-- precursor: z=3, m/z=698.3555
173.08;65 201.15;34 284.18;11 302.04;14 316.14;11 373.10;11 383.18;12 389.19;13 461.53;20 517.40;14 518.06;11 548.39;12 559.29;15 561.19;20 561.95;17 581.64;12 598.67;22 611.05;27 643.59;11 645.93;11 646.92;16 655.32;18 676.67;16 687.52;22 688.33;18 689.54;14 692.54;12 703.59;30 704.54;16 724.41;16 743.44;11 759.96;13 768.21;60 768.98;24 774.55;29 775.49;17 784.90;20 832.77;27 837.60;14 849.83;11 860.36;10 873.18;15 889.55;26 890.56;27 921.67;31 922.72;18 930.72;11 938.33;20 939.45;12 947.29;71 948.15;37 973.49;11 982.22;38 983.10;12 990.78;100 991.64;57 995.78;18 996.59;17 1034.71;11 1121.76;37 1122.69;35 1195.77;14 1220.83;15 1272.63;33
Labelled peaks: 389.19 (y4), 517.40 (y5 +K), 687.52 (y7 +GI), 774.55 (y8 +S), 921.67 (y9 +F), 461.53 (y9 2+), 1034.71 (y10 +L), 518.06 (y10 2+), 1121.76 (y11 +S), 1220.83 (y12 +V), 611.05 (y12 2+), 703.59 (y14 2+ +NA), 768.21 (y15 2+ +E), 832.77 (y16 2+ +E), 889.55 (y17 2+ +N), 947.29 (y18 2+ +D), 990.78 (y19 2+ +S), 201.15 (b2 +IS), 559.29 (b5 +DNE), 173.08 (a2), 316.14 (b3 or y6 2+), 692.54 (p-H2O 3+), 775.49 (y8 iso1), 922.72 (y9 iso1)
ID: ISDNEENAVSLFSGIKANGK
P(correct): 99%
Close rivals: none found
Mods: none
Precursor mass error: +0.5 ppm
Cleavages seen: 14 of 19
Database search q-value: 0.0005
Protein: Uncharacterized protein (Ccel_1475, B8I203)
Position in protein: 144-163
Organism: Ruminiclostridium cellulolyticum

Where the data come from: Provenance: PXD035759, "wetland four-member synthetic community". The sample: organism: Ruminiclostridium cellulolyticum + Desulfovibrio vulgaris + Methanospirillum hungatei + Methanosaeta concilii; strain: H10 + Hildenborough + JF-1 + GP6; material: cells (quad-culture cell pellet); medium: modified VM medium with 10 g/L cellulose. Proteolysis: trypsin. Acquisition details: instrument LTQ Orbitrap Elite, fragmentation HCD. Fragment m/z values are accurate only to about 0.5.